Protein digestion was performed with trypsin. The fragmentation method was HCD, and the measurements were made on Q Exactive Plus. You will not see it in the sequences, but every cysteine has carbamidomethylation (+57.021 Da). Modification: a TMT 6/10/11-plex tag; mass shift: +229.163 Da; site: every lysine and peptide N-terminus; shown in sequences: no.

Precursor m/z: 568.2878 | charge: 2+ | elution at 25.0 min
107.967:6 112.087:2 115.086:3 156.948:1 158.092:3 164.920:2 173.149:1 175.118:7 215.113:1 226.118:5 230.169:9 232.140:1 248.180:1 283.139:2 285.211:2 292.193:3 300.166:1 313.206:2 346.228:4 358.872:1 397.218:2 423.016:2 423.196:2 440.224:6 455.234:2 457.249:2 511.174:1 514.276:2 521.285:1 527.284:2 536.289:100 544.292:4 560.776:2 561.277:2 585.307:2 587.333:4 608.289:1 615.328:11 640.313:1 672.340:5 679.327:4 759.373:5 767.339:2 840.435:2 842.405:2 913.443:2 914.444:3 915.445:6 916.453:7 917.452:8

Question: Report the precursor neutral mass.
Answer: Take the m/z, subtract 1.00728, multiply what remains by 2, and you get 1134.561 Da.

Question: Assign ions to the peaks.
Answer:
ion	m/z
Imm-R-NH3	112.09
y1-NH3	158.09
y1	175.12
y2-NH3	215.11
whole tag	230.17
y2	232.14
y4-NH3	440.22
y4	457.25
p-CH4SO^2+	536.29
b4-CH4SO	544.29
y6	585.31
b4	608.29
b5-CH4SO	615.33
y7	672.34
b5	679.33
y8	759.37
b7-CH4SO	840.44

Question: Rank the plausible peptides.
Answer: M[+15.9949]SSGAPQGR - firm, 99%

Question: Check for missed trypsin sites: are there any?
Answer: It has none.

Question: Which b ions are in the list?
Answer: b4 and b5.